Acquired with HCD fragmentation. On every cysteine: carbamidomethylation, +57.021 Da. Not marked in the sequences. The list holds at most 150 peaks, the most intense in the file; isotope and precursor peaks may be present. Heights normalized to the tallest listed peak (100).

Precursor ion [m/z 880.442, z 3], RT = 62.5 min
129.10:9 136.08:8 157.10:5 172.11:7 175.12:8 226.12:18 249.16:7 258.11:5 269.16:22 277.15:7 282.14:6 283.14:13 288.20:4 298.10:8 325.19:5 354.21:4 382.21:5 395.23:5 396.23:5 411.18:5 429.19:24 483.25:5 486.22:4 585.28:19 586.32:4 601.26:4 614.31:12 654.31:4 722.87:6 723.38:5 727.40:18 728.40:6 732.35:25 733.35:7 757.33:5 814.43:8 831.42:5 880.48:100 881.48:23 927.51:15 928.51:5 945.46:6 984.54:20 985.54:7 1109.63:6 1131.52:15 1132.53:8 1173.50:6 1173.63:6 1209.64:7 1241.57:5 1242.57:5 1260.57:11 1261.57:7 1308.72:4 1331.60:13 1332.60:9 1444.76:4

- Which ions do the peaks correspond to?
  y2 = 269.16; y3 = 429.19; y5 = 585.28; y6 = 732.35; y7 = 831.42; y8 = 945.46; y10 = 1131.52; y11 = 1260.57; y12 = 1331.60; b5 = 614.31; b6 = 727.40; b7 = 814.43; b8 = 927.51; b9 = 984.54; b11 = 1209.64; b12 = 1308.72; y3-H2O = 411.18; y11-H2O = 1242.57; a5 = 586.32; int GV-CO = 129.10; int GV = 157.10; int PQ = 226.12; int EQ = 258.11; int GPQ = 283.14; int CH = 298.10; int PQV = 325.19; int GPQV = 382.21; int EEQV = 486.22; b6 iso1 = 728.40; y6 iso1 = 733.35; b8 iso1 = 928.51; b9 iso1 = 985.54; y10 iso1 = 1132.53; y11 iso1 = 1261.57; y12 iso1 = 1332.60

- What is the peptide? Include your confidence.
  KEEQVISLGPQVAEGENVFGVCHI
Chance of being right: 99%

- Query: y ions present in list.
  y2, y3, y5, y6, y7, y8, y10, y11 and y12.

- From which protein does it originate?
  Small ribosomal subunit protein uS11 (RPS14, P62263), residues 10 to 33.

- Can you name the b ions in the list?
  b5, b6, b7, b8, b9, b11 and b12.